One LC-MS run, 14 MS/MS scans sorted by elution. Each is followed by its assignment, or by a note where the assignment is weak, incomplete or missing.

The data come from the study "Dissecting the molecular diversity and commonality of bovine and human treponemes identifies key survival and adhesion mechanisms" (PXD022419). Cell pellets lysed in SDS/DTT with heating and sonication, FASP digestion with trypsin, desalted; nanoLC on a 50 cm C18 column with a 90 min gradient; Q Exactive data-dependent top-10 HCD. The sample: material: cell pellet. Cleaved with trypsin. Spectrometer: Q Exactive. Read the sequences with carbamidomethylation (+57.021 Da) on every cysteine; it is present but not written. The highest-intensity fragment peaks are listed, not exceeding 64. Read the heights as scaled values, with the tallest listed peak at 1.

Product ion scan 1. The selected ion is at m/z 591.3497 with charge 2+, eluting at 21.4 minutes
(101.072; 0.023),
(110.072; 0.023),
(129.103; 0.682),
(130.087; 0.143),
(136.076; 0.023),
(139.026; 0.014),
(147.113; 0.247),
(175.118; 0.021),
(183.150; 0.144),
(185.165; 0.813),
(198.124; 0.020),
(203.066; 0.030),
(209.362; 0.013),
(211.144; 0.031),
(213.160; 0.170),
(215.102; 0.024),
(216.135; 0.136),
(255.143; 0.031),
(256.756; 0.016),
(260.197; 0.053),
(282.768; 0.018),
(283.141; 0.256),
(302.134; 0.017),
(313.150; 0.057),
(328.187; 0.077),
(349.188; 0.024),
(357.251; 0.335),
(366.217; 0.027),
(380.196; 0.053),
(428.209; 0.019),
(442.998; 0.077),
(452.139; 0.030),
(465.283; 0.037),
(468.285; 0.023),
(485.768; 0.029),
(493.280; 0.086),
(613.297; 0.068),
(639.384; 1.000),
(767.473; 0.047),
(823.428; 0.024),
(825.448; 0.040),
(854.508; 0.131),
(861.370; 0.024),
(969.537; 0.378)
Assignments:
147.113  y1 +K
260.197  y2 +I
357.251  y3 +P
639.384  y6 +PGQ
767.473  y7 +K
854.508  y8 +S
969.537  y9 +D
213.160  b2 +LV
328.187  b3 +D
825.448  b8
129.103  y1-H2O
130.087  y1-NH3
468.285  y4-NH3
185.165  a2
183.150  int PI-CO
198.124  int SK-H2O
203.066  int DS
211.144  int PI
215.102  int VD
216.135  int SK
283.141  int PGQ
302.134  int VDS
380.196  int PGQP
493.280  int PGQPI
101.072  imm Q
What it could be:
- LVDSKPGQPIK (0.99)
Molecular formula: C53H92N14O16 | Theoretical neutral mass: 1180.6816 Da | Error: +2.8 ppm | Intensity explained: 90% | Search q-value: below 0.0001 | Measured neutral mass: 1180.685 Da

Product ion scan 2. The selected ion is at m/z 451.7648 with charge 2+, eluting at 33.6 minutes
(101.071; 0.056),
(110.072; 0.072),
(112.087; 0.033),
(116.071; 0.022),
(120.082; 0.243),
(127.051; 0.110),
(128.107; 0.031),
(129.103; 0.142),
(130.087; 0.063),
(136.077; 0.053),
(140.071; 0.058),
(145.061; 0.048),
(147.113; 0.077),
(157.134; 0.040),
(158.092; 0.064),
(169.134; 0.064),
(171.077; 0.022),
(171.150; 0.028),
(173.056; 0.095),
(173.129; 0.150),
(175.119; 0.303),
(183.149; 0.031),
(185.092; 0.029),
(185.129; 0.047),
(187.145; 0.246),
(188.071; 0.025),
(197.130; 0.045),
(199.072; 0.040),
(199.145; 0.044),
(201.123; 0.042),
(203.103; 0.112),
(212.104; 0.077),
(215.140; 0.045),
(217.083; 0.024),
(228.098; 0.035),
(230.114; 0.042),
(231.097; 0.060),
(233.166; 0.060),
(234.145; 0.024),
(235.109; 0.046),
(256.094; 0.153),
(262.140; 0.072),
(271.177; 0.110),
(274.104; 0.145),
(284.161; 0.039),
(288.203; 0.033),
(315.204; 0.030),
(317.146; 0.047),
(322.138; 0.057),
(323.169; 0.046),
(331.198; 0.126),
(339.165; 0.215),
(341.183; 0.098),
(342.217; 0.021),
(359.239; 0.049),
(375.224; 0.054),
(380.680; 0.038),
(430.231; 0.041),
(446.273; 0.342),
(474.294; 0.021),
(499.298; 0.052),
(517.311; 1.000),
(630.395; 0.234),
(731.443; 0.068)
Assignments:
147.113  y1 +K
262.140  y2 +D
375.224  y3 +L
474.294  y4 +V
231.097  b2 +TE
129.103  y1-H2O
130.087  y1-NH3
203.103  a2
What it could be:
- TEVVVLDK (0.90)
Molecular formula: C40H71N9O14 | Theoretical neutral mass: 901.5120 Da | Error: +3.3 ppm | Intensity explained: 10% | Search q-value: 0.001 | Measured neutral mass: 901.515 Da
Likely also present: GDTLASAIR/2 at m/z 452.25, with b2 173.056, y1 175.119, b3 274.104, y2 288.203, y3 359.239, y4 446.273, y5 517.311, y6 630.395, y7 731.443

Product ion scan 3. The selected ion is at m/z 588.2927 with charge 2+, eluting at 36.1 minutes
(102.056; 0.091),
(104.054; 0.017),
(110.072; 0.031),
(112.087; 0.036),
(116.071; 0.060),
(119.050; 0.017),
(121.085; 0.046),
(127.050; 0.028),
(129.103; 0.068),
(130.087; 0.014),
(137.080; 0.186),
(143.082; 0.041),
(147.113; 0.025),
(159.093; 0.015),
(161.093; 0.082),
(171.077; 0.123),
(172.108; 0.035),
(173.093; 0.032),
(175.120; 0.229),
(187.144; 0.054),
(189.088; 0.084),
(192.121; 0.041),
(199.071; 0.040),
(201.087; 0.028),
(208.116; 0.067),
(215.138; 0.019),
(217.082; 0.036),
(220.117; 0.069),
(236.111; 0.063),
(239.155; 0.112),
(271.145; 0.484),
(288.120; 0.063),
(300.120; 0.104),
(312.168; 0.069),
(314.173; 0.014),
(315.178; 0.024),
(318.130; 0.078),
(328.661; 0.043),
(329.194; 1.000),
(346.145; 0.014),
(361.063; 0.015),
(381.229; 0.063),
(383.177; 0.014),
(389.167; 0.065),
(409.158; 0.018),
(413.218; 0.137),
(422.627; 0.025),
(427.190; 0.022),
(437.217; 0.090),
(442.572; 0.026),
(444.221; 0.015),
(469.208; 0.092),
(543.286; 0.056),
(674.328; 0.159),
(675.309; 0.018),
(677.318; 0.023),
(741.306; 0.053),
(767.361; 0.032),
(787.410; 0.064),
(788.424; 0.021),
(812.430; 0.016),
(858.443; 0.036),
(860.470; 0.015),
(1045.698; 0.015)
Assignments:
175.120  y1 +R
329.194  y3 +PG
444.221  y4 +D
543.286  y5 +V
674.328  y6 +M
787.410  y7 +I
858.443  y8 +A
189.088  b2 +TS
318.130  b3 +E
389.167  b4 +A
312.168  y3-NH3
427.190  y4-NH3
328.661  y6-H2O++
171.077  b2-H2O
300.120  b3-H2O
161.093  a2
173.093  int EA-CO
199.071  int SE-H2O
201.087  int EA
217.082  int SE
288.120  int SEA
314.173  int EAI
346.145  int MVD
102.056  imm E
104.054  imm M
112.087  imm R-NH3
What it could be:
- TSEAIMVDPGR (0.99)
Molecular formula: C48H82N14O18S | Theoretical neutral mass: 1174.5652 Da | Error: +4.8 ppm | Intensity explained: 55% | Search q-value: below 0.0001 | Source protein: MBL fold metallo-hydrolase (FUT82_07000, A0A0B7H2C0) | Measured neutral mass: 1174.571 Da

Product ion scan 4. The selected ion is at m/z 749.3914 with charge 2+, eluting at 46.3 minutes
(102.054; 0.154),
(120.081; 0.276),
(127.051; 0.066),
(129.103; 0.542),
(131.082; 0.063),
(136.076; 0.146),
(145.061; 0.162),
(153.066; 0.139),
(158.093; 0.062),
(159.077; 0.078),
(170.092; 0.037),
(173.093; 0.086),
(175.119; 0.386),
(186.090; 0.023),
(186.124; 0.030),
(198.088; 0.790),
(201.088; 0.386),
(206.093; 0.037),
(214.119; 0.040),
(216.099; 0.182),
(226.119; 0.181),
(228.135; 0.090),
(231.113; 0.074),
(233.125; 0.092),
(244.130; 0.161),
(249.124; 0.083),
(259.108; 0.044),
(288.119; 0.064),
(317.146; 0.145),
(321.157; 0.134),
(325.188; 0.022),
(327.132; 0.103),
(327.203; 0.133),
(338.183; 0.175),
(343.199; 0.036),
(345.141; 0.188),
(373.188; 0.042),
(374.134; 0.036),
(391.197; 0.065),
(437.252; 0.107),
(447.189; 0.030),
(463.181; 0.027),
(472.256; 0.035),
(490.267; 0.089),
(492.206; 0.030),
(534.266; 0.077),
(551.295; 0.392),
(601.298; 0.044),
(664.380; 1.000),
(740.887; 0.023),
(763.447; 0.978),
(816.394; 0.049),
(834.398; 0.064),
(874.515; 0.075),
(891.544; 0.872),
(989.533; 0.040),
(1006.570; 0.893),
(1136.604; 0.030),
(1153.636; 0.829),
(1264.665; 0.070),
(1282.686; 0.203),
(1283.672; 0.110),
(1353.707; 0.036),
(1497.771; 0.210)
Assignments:
175.119  y1 +R
338.183  y2 +Y
437.252  y3 +V
551.295  y4 +N
664.380  y5 +I
763.447  y6 +V
891.544  y7 +K
1006.570  y8 +D
1153.636  y9 +F
1282.686  y10 +E
1353.707  y11 +A
145.061  b2 +GS
216.099  b3 +A
345.141  b4 +E
492.206  b5 +F
834.398  b8 +DKV
158.093  y1-NH3
321.157  y2-NH3
534.266  y4-NH3
874.515  y7-NH3
1136.604  y9-NH3
1264.665  y10-H2O
127.051  b2-H2O
198.088  b3-H2O
327.132  b4-H2O
816.394  b8-H2O
317.146  a4
1497.771  prec
131.082  int SA-CO
159.077  int SA
173.093  int AE-CO
186.124  int NV-CO
201.088  int AE
214.119  int NV
228.135  int IN
244.130  int DK
288.119  int SAE
327.203  int VIN
343.199  int DKV
391.197  int FDK
463.181  int AEFD
490.267  int FDKV
102.054  imm E
120.081  imm F
136.076  imm Y
What it could be:
- GSAEFDKVINVYR (0.99)
Molecular formula: C67H104N18O21 | Theoretical neutral mass: 1496.7623 Da | Error: +3.9 ppm | Intensity explained: 86% | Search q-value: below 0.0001 | Source protein: LysM domain protein (FUT82_15720, A0A0B7H2T3) | Measured neutral mass: 1496.768 Da

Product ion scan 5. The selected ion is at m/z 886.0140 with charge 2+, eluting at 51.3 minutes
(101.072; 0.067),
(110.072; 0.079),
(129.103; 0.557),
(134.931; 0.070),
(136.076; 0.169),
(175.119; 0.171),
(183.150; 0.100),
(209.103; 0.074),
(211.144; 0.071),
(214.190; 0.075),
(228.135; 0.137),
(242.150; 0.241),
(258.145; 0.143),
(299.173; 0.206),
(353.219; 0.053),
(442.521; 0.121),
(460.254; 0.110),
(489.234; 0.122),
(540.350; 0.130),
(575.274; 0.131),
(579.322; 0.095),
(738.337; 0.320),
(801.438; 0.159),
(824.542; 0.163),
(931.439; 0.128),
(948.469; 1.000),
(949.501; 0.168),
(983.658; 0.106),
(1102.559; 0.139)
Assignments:
460.254  y4
575.274  y5 +D
738.337  y6 +Y
948.469  y8 +PI
540.350  b5
129.103  y1-H2O
258.145  y2-NH3
931.439  y8-NH3
353.219  b3-NH3
214.190  a2
183.150  int PI-CO
211.144  int PI
242.150  int LQ
489.234  int PIYD
101.072  imm Q
136.076  imm Y
What it could be:
- KLQVAIAVPIYDANQK (0.90)
Molecular formula: C81H135N21O23 | Theoretical neutral mass: 1770.0040 Da | Error: +5.3 ppm | Intensity explained: 67% | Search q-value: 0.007 | Measured neutral mass: 1770.013 Da

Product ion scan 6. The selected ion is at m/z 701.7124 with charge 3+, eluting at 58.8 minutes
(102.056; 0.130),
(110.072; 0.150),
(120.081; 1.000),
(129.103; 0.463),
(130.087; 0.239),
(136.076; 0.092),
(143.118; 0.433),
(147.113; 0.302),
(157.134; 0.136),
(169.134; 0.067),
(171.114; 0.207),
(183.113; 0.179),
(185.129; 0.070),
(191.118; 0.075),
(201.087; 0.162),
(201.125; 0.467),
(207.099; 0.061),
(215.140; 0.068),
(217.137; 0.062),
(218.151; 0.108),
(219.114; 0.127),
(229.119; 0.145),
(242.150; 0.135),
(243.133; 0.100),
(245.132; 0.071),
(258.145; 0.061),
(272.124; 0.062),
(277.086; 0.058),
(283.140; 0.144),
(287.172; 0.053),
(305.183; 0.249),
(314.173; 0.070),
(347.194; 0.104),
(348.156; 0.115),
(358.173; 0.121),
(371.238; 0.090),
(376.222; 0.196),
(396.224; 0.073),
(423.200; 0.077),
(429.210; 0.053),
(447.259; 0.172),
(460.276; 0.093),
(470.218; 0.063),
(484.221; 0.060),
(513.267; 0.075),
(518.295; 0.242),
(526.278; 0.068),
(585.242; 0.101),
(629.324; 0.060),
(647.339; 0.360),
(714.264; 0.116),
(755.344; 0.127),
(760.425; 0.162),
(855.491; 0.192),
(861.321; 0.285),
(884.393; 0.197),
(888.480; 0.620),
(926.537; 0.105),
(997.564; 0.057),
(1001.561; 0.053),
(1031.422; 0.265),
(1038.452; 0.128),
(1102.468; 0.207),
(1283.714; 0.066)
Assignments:
147.113  y1 +K
347.194  y3 +AE
460.276  y4 +I
855.491  y8
926.537  y9 +A
1283.714  y13
229.119  b2 +EV
129.103  y1-H2O
130.087  y1-NH3
258.145  y2-H2O
358.173  b3-H2O
429.210  b4-H2O
102.056  a1
201.125  a2
283.140  int APN
287.172  int TGK
314.173  int IAE
348.156  int FAE
396.224  int PNAI
120.081  imm F
What it could be:
- EVFAEMLATGKAPNAIIAEK (0.90)
Molecular formula: C94H155N23O29S | Theoretical neutral mass: 2102.1082 Da | Error: +3.4 ppm | Intensity explained: 38% | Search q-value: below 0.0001 | Source protein: Aspartyl/glutamyl-tRNA(Asn/Gln) amidotransferase subunit B (gatB, A0A0B7GYJ2) | Measured neutral mass: 2102.115 Da
Likely also present: GIFAHNDEM(ox)ALGAIEAAASAK/3 at m/z 701.68, with b2 171.114, y2 218.151, y3 305.183, y4 376.222, y5 447.259, y6 518.295, b5 526.278, y7 647.339, b7 755.344, y8 760.425, b8 884.393, y10 888.480, y11 1001.561, b9 1031.422, b10 1102.468

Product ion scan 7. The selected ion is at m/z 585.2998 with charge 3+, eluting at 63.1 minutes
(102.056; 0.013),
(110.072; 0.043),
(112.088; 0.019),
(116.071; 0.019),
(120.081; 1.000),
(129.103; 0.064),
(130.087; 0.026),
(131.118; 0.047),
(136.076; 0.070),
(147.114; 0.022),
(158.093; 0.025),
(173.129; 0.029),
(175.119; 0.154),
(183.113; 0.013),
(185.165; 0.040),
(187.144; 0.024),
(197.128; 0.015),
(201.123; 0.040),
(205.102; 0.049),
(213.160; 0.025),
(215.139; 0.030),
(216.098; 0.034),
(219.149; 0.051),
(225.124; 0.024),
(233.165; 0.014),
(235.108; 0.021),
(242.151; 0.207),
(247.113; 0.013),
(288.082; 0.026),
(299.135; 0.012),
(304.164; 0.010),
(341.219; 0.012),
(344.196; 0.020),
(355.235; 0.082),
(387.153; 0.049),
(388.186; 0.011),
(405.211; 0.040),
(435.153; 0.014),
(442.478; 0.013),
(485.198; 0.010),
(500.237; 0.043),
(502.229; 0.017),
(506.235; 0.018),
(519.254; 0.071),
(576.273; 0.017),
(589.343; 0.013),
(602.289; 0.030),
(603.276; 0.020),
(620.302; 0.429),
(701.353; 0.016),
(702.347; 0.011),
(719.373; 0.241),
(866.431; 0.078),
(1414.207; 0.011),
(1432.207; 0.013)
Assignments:
175.119  y1 +R
304.164  y2 +E
405.211  y3 +T
519.254  y4 +N
620.302  y5 +T
719.373  y6 +V
242.151  b2 +IQ
355.235  b3 +I
158.093  y1-NH3
388.186  y3-NH3
502.229  y4-NH3
602.289  y5-H2O
603.276  y5-NH3
702.347  y6-NH3
225.124  b2-NH3
173.129  int VT-CO
183.113  int VT-H2O
185.165  int IV-CO
201.123  int VT
213.160  int IV
216.098  int TN
288.082  int GDD
341.219  int QIV
387.153  int VGDD
435.153  int GDDF
102.056  imm E
112.088  imm R-NH3
120.081  imm F
What it could be:
- IQIVGDDFFVTNTER (0.99)
Molecular formula: C78H120N20O26 | Theoretical neutral mass: 1752.8683 Da | Error: +5.3 ppm | Intensity explained: 78% | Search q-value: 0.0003 | Measured neutral mass: 1752.878 Da

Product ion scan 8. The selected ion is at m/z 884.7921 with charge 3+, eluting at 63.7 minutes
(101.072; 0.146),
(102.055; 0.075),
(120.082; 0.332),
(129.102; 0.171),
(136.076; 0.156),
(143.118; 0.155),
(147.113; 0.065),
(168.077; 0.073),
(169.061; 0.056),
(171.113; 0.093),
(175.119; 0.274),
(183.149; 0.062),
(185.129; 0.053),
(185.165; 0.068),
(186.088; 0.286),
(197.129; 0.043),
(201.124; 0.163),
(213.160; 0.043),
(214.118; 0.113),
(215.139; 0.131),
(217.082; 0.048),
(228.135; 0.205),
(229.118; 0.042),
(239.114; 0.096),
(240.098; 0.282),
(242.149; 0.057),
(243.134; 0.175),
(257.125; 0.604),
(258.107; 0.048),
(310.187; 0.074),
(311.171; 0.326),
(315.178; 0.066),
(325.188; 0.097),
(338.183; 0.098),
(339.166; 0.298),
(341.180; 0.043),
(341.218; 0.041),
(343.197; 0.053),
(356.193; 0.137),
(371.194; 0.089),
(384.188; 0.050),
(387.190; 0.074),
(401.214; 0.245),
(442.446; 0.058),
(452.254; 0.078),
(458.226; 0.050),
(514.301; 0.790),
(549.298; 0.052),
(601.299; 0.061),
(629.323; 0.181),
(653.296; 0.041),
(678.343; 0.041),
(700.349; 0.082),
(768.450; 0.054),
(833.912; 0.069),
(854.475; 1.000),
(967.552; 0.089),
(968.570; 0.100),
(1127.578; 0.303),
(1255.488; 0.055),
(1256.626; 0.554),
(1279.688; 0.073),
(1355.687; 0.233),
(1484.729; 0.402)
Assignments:
175.119  y1 +R
401.214  y3 +PE
514.301  y4 +L
629.323  y5 +D
854.475  y7 +PK
967.552  y8 +L
1127.578  y9 +C
1256.626  y10 +E
1355.687  y11 +V
678.343  y11++
1484.729  y12 +E
186.088  b2 +QG
257.125  b3 +A
356.193  b4 +V
384.188  y3-NH3
168.077  b2-H2O
169.061  b2-NH3
239.114  b3-H2O
240.098  b3-NH3
338.183  b4-H2O
339.166  b4-NH3
452.254  b5-NH3
101.072  a1
143.118  int AV-CO
171.113  int AV
185.165  int VL-CO
197.129  int LT-H2O
201.124  int DI-CO
213.160  int VL
215.139  int LT
217.082  int TD
228.135  int GAV
229.118  int DI
242.149  int AGL
243.134  int LE
258.107  int EAG
341.180  int PKD
341.218  int GAVL
343.197  int AGLT
371.194  int LEAG
387.190  int GLTD
102.055  imm E
What it could be:
- QGAVLEAGLTDIEVECLPKDLPER (0.99)
Molecular formula: C114H190N30O40S | Theoretical neutral mass: 2651.3476 Da | Error: +2.6 ppm | Intensity explained: 78% | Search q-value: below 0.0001 | Source protein: Large ribosomal subunit protein bL25 (rplY, A0A0B7GS07) | Measured neutral mass: 2651.354 Da

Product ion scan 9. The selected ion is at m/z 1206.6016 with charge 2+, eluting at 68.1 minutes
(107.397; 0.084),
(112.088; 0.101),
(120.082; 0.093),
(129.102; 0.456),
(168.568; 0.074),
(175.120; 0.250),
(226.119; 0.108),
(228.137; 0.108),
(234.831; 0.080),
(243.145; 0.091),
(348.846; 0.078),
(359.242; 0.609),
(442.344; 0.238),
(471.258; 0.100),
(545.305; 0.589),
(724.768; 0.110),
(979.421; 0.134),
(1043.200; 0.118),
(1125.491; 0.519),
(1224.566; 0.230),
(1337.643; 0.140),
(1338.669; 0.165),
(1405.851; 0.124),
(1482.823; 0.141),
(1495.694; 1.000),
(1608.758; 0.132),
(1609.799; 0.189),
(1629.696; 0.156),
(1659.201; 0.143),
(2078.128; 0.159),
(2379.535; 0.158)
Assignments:
175.120  y1 +R
359.242  y3 +IA
545.305  y5 +AD
1125.491  y10
1224.566  y11 +V
1337.643  y12 +L
1495.694  y14 +SA
228.137  b2 +IN
471.258  b4 +KD
243.145  int NK
112.088  imm R-NH3
120.082  imm F
What it could be:
- INKDEGFISALVFCTGDADIAR (0.90)
Molecular formula: C105H166N28O35S | Theoretical neutral mass: 2411.1791 Da | Error: +4.0 ppm | Intensity explained: 57% | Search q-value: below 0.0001 | Source protein: Histidine--tRNA ligase (hisS, A0AAE6M688) | Measured neutral mass: 2411.189 Da

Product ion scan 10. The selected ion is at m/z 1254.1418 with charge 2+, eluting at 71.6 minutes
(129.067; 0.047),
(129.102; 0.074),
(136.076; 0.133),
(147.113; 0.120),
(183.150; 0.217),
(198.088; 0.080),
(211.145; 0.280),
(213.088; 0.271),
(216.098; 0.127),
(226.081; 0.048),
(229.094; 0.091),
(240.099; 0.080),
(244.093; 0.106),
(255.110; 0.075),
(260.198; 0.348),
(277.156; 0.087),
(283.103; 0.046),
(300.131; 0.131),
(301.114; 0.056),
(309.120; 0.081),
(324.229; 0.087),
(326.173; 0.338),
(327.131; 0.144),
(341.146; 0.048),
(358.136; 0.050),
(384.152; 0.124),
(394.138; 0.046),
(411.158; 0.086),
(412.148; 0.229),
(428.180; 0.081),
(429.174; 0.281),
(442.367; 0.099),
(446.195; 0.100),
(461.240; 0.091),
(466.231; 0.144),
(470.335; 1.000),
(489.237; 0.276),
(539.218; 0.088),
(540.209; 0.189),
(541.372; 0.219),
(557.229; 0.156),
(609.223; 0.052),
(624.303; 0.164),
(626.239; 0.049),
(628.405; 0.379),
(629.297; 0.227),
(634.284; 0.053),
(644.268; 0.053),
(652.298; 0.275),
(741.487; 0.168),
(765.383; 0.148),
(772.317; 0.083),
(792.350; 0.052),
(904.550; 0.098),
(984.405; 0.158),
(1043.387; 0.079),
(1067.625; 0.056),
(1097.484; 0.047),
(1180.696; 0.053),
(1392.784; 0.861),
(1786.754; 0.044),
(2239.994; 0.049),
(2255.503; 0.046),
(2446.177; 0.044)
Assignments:
147.113  y1 +K
260.198  y2 +L
470.335  y4 +PI
541.372  y5 +A
628.405  y6 +S
741.487  y7 +I
904.550  y8 +Y
1067.625  y9 +Y
1180.696  y10 +L
1392.784  y12 +PD
129.067  b2 +AG
300.131  b4 +GN
429.174  b5 +E
557.229  b6 +Q
644.268  b7 +S
772.317  b8 +Q
129.102  y1-H2O
283.103  b4-NH3
411.158  b5-H2O
412.148  b5-NH3
539.218  b6-H2O
540.209  b6-NH3
984.405  b10-H2O
1097.484  b11-H2O
183.150  int IP-CO
198.088  int QS-H2O
211.145  int IP
213.088  int PD
216.098  int QS
226.081  int NE-H2O
229.094  int GGN
244.093  int NE
277.156  int LY
301.114  int GNE
324.229  int PIL
326.173  int IPD
358.136  int GGNE
489.237  int PDLY
652.298  int PDLYY
765.383  int PDLYYI
136.076  imm Y
What it could be:
- AGGNEQSQETIPDLYYISAPILK (0.99)
Molecular formula: C112H175N27O38 | Theoretical neutral mass: 2506.2591 Da | Error: +4.0 ppm | Intensity explained: 79% | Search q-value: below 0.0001 | Source protein: DUF2846 domain-containing protein (FUT82_07675, A0A0B7GV89) | Measured neutral mass: 2506.269 Da

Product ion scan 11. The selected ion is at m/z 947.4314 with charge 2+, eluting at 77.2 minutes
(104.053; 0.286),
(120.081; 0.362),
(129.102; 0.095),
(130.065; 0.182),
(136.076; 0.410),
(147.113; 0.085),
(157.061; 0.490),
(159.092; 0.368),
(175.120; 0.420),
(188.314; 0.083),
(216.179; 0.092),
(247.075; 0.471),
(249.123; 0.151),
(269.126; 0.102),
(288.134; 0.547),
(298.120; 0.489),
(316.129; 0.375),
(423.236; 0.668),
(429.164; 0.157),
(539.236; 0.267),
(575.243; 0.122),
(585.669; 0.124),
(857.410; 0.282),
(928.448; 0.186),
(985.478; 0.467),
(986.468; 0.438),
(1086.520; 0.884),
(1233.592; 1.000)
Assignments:
175.120  y1 +R
423.236  y3 +TF
857.410  y7
928.448  y8 +A
985.478  y9 +G
1086.520  y10 +T
1233.592  y11 +F
316.129  b2 +EW
298.120  b2-H2O
429.164  b3-H2O
288.134  a2
247.075  int MD
249.123  int FT
104.053  imm M
120.081  imm F
136.076  imm Y
159.092  imm W
What it could be:
- EWMDVFTGAGYVDTFR (0.99)
Molecular formula: C87H120N20O26S | Theoretical neutral mass: 1892.8403 Da | Error: +4.2 ppm | Intensity explained: 78% | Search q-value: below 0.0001 | Source protein: Exodeoxyribonuclease (exoA, A0A0B7GZ74) | Measured neutral mass: 1892.848 Da

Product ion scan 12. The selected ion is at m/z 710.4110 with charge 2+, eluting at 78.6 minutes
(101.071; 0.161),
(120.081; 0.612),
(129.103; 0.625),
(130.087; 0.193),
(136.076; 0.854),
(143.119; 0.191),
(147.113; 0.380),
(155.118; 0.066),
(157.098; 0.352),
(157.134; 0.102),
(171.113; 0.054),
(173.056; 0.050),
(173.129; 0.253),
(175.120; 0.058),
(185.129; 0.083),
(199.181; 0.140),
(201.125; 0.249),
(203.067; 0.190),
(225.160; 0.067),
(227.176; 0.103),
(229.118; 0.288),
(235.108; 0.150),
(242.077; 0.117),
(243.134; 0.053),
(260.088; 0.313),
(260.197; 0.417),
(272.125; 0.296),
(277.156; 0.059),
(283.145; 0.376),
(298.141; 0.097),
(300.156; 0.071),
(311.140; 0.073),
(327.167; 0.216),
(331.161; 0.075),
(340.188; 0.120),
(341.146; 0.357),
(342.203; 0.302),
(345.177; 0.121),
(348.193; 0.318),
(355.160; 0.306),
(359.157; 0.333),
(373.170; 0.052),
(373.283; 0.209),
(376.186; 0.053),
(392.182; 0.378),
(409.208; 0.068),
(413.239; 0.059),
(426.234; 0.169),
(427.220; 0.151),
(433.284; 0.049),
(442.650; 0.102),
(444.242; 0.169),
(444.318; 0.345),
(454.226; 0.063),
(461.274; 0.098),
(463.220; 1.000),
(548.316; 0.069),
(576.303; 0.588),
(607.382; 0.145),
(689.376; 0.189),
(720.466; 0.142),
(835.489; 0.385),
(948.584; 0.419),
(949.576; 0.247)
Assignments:
147.113  y1 +K
260.197  y2 +L
373.283  y3 +I
444.318  y4 +A
607.382  y5 +Y
720.466  y6 +I
835.489  y7 +D
948.584  y8 +L
157.098  b2 +VG
272.125  b3 +D
359.157  b4 +S
130.087  y1-NH3
341.146  b4-H2O
454.226  b5-H2O
129.103  a2
331.161  a4
242.077  int GDS-H2O
260.088  int GDS
342.203  int ILD
348.193  int IYA
373.170  int GDSI
392.182  int DIY
461.274  int IYAI
463.220  int DIYA
136.076  imm Y
What it could be:
- VGDSILDIYAILK (0.99)
Molecular formula: C66H110N14O20 | Theoretical neutral mass: 1418.8021 Da | Error: +3.8 ppm | Intensity explained: 57% | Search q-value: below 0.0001 | Source protein: Tetratricopeptide repeat protein (FUT82_10295, A0A0B7GT20) | Measured neutral mass: 1418.807 Da

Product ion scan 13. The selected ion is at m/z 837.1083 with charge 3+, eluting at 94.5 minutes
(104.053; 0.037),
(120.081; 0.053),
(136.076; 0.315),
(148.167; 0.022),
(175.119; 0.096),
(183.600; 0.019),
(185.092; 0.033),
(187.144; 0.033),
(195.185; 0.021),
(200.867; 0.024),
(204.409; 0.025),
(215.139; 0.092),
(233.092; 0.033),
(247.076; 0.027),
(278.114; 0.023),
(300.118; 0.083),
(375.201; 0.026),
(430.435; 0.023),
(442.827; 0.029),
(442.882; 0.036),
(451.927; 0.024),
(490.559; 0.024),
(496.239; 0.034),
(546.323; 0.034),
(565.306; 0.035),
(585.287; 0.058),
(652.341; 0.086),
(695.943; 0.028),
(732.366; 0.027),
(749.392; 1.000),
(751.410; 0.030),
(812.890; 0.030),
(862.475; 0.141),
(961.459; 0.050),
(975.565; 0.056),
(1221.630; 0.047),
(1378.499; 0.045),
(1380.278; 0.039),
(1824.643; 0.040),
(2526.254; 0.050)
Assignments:
175.119  y1 +R
565.306  y4 +LYN
652.341  y5 +S
749.392  y6 +P
375.201  y6++
862.475  y7 +L
975.565  y8 +L
1221.630  y10 +MD
215.139  b2 +IT
732.366  y6-NH3
496.239  b5-H2O
187.144  a2
185.092  int PS
247.076  int MD
278.114  int NY
300.118  int PSD
585.287  int PSDTLA
104.053  imm M
136.076  imm Y
What it could be:
- ITPSDTLAVNYLMDLLPSLYNR (0.90)
Molecular formula: C113H181N27O35S | Theoretical neutral mass: 2508.2934 Da | Error: +3.8 ppm | Intensity explained: 77% | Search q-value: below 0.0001 | Measured neutral mass: 2508.303 Da

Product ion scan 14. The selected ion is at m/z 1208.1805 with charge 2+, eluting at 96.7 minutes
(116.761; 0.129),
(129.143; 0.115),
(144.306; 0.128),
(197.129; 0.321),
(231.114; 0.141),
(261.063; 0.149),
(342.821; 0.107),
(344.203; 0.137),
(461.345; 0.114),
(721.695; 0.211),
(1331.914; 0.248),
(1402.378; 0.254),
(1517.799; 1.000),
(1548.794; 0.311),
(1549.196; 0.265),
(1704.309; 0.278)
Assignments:
1517.799  y12
231.114  b2-H2O
344.203  b3-H2O
What it could be:
- FTLVAAPVVPFITETIWQNLR (0.60)
Measured neutral mass: 2414.346 Da